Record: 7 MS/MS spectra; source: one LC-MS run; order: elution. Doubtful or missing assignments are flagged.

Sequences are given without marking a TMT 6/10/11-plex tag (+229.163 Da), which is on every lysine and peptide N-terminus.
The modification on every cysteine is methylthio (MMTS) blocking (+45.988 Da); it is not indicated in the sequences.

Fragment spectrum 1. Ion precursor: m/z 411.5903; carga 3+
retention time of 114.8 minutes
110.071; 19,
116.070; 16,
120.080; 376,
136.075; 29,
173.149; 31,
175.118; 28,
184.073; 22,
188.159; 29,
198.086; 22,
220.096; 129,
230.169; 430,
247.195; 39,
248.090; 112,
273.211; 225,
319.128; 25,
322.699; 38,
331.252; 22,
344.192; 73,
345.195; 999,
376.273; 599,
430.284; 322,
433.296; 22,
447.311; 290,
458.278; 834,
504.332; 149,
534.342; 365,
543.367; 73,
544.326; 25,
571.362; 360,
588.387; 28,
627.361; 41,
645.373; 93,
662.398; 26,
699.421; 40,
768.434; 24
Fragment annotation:
m/z 345.195: b1
m/z 458.278: b2
m/z 376.273: y1
m/z 230.169: cleaved tag
m/z 534.342: y3
m/z 571.362: b3
m/z 430.284: a2
m/z 447.311: y2
m/z 645.373: y4-NH3
m/z 543.367: a3
m/z 699.421: b4
m/z 322.699: y4-H2O²⁺
m/z 662.398: y4
m/z 768.434: b5-H2O
Sequences that fit:
1) DLLQSAK	high
Matched intensity: 75%
Bond coverage: 6 of 6

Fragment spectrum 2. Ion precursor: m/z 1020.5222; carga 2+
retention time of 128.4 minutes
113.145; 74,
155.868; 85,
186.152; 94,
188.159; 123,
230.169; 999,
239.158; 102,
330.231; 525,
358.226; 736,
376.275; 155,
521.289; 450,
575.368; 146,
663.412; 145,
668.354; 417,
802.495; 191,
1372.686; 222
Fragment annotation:
m/z 230.169: cleaved tag
m/z 358.226: b1
m/z 330.231: a1
m/z 521.289: b2
m/z 668.354: b3
m/z 1372.686: y11
m/z 802.495: y6
m/z 376.275: y1
m/z 575.368: y4
Sequences that fit:
1) QYFPNDEDQVGAAK	fairly high
Matched intensity: 86%
Bond coverage: 6 of 13

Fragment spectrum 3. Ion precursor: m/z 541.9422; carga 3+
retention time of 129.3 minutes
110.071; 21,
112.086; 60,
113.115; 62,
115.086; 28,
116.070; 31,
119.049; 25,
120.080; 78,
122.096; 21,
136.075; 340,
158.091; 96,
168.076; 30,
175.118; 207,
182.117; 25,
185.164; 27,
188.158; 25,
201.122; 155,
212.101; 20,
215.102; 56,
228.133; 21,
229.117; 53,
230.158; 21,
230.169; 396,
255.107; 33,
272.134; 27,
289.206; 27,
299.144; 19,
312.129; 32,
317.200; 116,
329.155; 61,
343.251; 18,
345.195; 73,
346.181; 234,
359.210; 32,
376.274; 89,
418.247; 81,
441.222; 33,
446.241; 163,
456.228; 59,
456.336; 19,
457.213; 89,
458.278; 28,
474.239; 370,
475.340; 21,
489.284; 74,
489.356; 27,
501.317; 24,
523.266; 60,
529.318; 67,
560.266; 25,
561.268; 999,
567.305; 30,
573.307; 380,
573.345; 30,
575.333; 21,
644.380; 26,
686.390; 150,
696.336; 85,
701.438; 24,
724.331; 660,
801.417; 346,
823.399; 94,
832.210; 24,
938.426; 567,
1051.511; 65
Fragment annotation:
m/z 561.268: b3
m/z 724.331: b4
m/z 938.426: b6
m/z 230.169: cleaved tag
m/z 573.307: y5
m/z 474.239: y4
m/z 801.417: y7
m/z 136.075: imm(Y)
m/z 346.181: y3
m/z 175.118: y1
m/z 446.241: b2
m/z 201.122: internal-DI-CO
m/z 686.390: y6
m/z 317.200: b1
m/z 158.091: y1-NH3
m/z 823.399: b5
m/z 457.213: y4-NH3
m/z 696.336: a4
m/z 418.247: a2
m/z 1051.511: b7
m/z 329.155: y3-NH3
m/z 112.086: imm(R-NH3)
m/z 523.266: y9-H2O²⁺
m/z 456.228: y4-H2O
m/z 215.102: internal-VD
m/z 229.117: internal-DI
m/z 272.134: y2-NH3
m/z 289.206: a1
m/z 228.133: internal-VQ
Sequences that fit:
1) SEDYVDIVQGNR	high
Matched intensity: 84%
Bond coverage: 10 of 11

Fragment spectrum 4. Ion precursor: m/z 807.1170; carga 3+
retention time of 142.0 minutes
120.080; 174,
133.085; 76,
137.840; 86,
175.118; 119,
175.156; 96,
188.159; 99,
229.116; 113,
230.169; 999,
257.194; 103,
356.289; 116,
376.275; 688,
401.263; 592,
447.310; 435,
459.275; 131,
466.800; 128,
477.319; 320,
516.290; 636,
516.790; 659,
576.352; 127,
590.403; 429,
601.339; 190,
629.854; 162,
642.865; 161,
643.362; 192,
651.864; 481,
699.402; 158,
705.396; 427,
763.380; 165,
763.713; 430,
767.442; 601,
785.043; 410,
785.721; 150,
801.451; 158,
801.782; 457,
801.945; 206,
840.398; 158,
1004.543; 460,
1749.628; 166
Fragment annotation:
m/z 230.169: cleaved tag
m/z 376.275: y1
m/z 516.790: b5²⁺+i
m/z 516.290: b5²⁺
m/z 401.263: b3²⁺
m/z 651.864: b8²⁺
m/z 1004.543: y7
m/z 447.310: y2
m/z 705.396: y4
m/z 643.362: b8-H2O²⁺+i
m/z 601.339: b7²⁺
m/z 642.865: b8-H2O²⁺
m/z 699.402: b9-H2O²⁺
m/z 576.352: y3
m/z 229.116: internal-DL
Sequences that fit:
1) KVDDDLGTIEGLEEAK	high
Matched intensity: 56%
Bond coverage: 9 of 15
From protein: Myosin-10 (Myh10, Q9JLT0)

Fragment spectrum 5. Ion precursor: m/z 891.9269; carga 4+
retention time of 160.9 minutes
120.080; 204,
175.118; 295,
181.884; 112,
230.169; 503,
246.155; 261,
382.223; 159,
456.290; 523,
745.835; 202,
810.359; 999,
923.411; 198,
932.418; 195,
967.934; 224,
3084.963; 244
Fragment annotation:
m/z 810.359: b12²⁺
m/z 456.290: y4
m/z 230.169: cleaved tag
m/z 175.118: y1
m/z 246.155: y2
m/z 967.934: b15²⁺
m/z 120.080: imm(F)
m/z 745.835: b11²⁺
m/z 923.411: b14-H2O²⁺
m/z 932.418: b14²⁺
Sequences that fit:
1) QRDQGEVGM[Oxidation]EDEPFALGAEASNFQQEPIAR	low

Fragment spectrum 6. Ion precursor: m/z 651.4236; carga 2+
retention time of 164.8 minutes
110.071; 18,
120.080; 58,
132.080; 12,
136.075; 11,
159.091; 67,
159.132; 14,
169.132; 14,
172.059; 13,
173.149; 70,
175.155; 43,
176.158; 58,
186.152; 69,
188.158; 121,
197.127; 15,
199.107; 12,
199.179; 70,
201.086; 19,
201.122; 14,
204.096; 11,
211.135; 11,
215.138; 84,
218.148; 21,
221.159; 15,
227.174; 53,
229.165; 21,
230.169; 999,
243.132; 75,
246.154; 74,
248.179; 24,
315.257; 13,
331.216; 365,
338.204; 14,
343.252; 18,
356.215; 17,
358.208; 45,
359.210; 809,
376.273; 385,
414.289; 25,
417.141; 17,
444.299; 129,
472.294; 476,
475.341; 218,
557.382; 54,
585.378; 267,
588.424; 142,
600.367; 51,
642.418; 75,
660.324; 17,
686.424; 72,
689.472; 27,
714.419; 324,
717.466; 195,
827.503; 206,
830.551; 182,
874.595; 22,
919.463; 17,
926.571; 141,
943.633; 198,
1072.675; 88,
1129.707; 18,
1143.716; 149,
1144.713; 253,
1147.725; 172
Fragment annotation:
m/z 230.169: cleaved tag
m/z 359.210: b1
m/z 472.294: b2
m/z 376.273: y1
m/z 331.216: a1
m/z 714.419: b4
m/z 585.378: b3
m/z 475.341: y2
m/z 827.503: b5
m/z 943.633: y6
m/z 717.466: y4
m/z 830.551: y5
m/z 588.424: y3
m/z 926.571: b6
m/z 444.299: a2
m/z 215.138: internal-LE-CO
m/z 243.132: internal-LE
m/z 642.418: p-H2O²⁺
m/z 686.424: a4
m/z 199.179: internal-LL-CO
m/z 557.382: a3
m/z 227.174: internal-LL
m/z 356.215: internal-LLE
m/z 338.204: internal-LLE-H2O
Sequences that fit:
1) ELLEIVK	high
Matched intensity: 76%
Bond coverage: 6 of 6

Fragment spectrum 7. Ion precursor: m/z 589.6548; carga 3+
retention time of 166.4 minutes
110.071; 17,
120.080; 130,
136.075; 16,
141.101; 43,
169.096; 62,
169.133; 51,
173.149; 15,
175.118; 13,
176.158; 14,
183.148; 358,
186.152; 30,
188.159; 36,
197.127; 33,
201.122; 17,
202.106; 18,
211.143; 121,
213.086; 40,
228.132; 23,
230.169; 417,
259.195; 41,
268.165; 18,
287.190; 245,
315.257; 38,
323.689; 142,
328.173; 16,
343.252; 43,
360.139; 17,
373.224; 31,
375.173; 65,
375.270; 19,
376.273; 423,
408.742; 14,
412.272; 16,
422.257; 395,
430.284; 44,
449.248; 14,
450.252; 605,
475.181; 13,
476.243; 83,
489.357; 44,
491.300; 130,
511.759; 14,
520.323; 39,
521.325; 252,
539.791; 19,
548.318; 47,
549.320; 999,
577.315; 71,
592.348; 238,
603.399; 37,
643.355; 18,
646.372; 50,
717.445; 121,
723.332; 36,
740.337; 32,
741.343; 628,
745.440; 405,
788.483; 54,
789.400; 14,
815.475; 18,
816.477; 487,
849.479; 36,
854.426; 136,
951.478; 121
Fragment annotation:
m/z 549.320: b3
m/z 741.343: y4
m/z 450.252: b2
m/z 816.477: b6
m/z 376.273: y1
m/z 230.169: cleaved tag
m/z 745.440: b5
m/z 422.257: a2
m/z 183.148: internal-PI-CO
m/z 521.325: a3
m/z 287.190: b1
m/z 592.348: y3
m/z 854.426: y5
m/z 491.300: y2
m/z 951.478: y6
m/z 717.445: a5
m/z 211.143: internal-PI
m/z 476.243: y6²⁺
m/z 169.096: internal-AP
m/z 788.483: a6
m/z 169.133: internal-VP-CO
m/z 646.372: b4
m/z 141.101: internal-AP-CO
m/z 259.195: a1
m/z 723.332: y4-H2O
m/z 197.127: internal-VP
m/z 268.165: internal-PVA
m/z 360.139: internal-PIC
m/z 136.075: imm(Y)
m/z 511.759: y7²⁺
Sequences that fit:
1) GYVPVAPICTDK	high
Matched intensity: 85%
Bond coverage: 11 of 11

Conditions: The study covers Mus musculus and Rattus norvegicus. The study asks how soluble guanylyl cyclase (GC1) alpha subunit transfers nitrosothiols to other proteins (transnitrosation) under oxidative stress, including to oxidized thioredoxin 1 and RhoA. Cysteine S-nitrosation targets were identified by TMT-labelled quantitative proteomics with biotin-switch enrichment of modified peptides. Proteins were digested with trypsin. Instrument: Q Exactive HF.